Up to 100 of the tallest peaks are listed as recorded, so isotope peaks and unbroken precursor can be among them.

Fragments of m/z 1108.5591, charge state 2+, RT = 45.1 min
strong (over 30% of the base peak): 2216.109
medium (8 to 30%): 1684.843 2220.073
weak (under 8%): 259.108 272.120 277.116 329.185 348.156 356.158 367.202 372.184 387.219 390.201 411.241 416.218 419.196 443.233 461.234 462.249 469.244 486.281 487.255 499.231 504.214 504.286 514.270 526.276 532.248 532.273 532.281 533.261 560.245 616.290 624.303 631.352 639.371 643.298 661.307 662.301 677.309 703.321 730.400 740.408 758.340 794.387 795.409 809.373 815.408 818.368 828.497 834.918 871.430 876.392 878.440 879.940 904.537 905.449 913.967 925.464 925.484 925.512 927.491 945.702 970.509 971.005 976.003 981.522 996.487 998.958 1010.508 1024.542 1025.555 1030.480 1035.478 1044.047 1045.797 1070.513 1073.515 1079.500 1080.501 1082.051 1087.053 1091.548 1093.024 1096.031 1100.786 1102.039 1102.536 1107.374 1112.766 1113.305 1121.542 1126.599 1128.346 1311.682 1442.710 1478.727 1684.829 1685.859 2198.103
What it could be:
- EFLAAPEFWTVGQTIDHVR, 90%
Calculated monoisotopic mass: 2215.1062 Da; Error: -1.2 ppm; Matched intensity: 67%; Backbone bonds with an ion: 12 of 18; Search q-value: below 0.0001; Source protein: Magnesium transporter MgtE (CCNA_02256, A0A0H3CA80); Neutral mass: 2215.104 Da; Residues the ladder does not order: E7-F8, W9-T10, G12-Q13, T14-I15, H17-R19
Peak labels:
411.24,y3
526.28,y4
740.41,y6
925.48,y8
1024.54,y9
1311.68,y11
794.39,y13^2
1684.84,y14
878.44,y15^2
913.97,y16^2
970.51,y17^2
1044.05,y18^2
277.12,b2
390.20,b3
461.23,b4
532.27,b5
905.45,b8
259.11,b2-H2O
443.23,b4-H2O
514.27,b5-H2O
1073.52,b9-H2O
2216.11,precursor
1685.86,y14+i

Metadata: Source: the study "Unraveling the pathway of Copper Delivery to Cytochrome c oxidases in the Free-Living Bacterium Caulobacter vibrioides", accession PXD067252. The sample originates from Caulobacter vibrioides NA1000. Experimental condition: strain: NA1000; material: whole cells. For digestion, trypsin was used. The data come from timsTOF Pro.